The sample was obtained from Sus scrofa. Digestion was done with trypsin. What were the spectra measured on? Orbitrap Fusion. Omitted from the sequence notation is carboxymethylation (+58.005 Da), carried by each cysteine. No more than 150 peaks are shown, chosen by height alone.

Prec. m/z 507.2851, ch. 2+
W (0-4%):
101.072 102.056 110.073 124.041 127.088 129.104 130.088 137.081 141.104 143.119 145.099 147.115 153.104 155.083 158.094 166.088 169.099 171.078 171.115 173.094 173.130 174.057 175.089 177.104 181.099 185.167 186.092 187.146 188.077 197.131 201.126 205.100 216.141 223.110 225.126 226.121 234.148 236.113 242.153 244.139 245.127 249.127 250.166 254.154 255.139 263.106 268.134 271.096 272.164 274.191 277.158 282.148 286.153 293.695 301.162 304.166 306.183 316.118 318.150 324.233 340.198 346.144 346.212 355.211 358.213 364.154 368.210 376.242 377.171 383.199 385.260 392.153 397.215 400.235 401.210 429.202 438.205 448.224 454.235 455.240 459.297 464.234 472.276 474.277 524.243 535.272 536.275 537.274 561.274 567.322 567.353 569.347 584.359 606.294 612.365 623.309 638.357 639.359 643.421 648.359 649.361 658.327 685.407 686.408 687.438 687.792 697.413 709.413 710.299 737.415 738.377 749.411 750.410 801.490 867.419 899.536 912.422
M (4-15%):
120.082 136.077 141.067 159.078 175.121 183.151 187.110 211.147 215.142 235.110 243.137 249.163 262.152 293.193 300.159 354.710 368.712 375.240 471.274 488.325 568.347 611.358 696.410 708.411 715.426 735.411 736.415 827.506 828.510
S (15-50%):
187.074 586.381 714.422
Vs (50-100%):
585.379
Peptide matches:
1. GELEPILSR (0.99)
Modified residues: none; Formula: C44H76N12O15; Intensity explained: 55%; Bond coverage: 7 of 8; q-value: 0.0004; Observed mass: 1012.556 Da; Residues whose order the peaks leave open: G1-E2
Annotated peaks: imm(E) (102.056); y1-NH3+ (158.094); a2+ (159.078); int LS-CO (173.130); y1+ (175.121); int PI-CO (183.151); b2+ (187.074); b2+ M+1 (188.077); int LS (201.126); int PI (211.147); int EL-CO (215.142); int EL-H2O (225.126); int EL (243.137); int EL M+1 (244.139); y2-NH3+ (245.127); y2+ (262.152); a3+ (272.164); b3-H2O+ (282.148); y5++ (293.193); y5++ M+1 (293.695); b3+ (300.159); b3+ M+1 (301.162); int PIL (324.233); y3-NH3+ (358.213); y3+ (375.240); y3+ M+1 (376.242); a4+ (401.210); b4+ (429.202); y4+ (488.325); y5-NH3+ (568.347); y5-NH3+ M+1 (569.347); y5+ (585.379); y5+ M+1 (586.381); y6-H2O+ (696.410); y6-H2O+ M+1 (697.413); y6+ (714.422); y6+ M+1 (715.426); y7+ (827.506); y7+ M+1 (828.510)
Another precursor seems to contribute: DFTLAM(ox)AAR (2+), giving b2+ (263.106); b3+ (364.154); y4+ (464.234); y5+ (535.272); y6+ (648.359); y7+ (749.411)